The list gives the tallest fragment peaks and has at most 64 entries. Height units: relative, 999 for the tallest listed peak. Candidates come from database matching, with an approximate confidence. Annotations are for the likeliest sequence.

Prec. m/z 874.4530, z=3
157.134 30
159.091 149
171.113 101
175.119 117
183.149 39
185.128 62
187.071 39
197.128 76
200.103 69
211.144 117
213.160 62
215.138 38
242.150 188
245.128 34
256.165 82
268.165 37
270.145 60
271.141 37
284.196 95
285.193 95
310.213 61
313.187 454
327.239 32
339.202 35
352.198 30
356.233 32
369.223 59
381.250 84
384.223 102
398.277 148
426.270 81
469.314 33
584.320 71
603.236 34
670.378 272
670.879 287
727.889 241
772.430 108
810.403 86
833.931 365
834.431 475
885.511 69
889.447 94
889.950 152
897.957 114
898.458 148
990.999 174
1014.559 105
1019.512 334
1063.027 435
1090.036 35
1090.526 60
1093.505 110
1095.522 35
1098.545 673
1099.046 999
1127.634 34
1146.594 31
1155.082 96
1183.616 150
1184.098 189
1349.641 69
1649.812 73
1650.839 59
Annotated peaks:
175.119 y1
369.223 y3
584.320 y5
810.403 y7
670.378 y11++
727.889 y12++
833.931 y14++
897.957 y15++
990.999 y16++
1063.027 y18++
1098.545 y19++
1155.082 y20++
256.165 b3
313.187 b4
426.270 b5
1019.512 b19++
352.198 y3-NH3
1649.812 y14-NH3
889.447 y15-NH3++
1090.036 y19-NH3++
285.193 a4
398.277 a5
157.134 int(AL-CO)
171.113 int(LG)
185.128 int(AL)
242.150 int(ALG)
284.196 int(LGI)
159.091 W immonium
670.879 y11++ iso1
834.431 y14++ iso1
889.950 y15-NH3++ iso1
898.458 y15++ iso1
1099.046 y19++ iso1
Proposed peptide: AALGIASGWQPDDFILRPENTPPR (99%)
Mods: none
Share of listed intensity explained: 77%
Backbone bonds with an ion: 13 of 23
Organism: Ruegeria pomeroyi
Observed mass: 2620.337 Da

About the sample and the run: Organisms in this study: Alteromonas macleodii and Ruegeria pomeroyi DSS-3. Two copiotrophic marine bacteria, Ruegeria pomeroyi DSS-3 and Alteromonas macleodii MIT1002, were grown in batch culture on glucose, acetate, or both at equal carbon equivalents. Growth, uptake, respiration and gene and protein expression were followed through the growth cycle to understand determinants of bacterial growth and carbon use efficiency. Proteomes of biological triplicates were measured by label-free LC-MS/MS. Recorded for this sample: strain: DSS-3; material: cells; medium: acetate. Enzymatic digestion was performed using trypsin. Spectrometer: Orbitrap Fusion.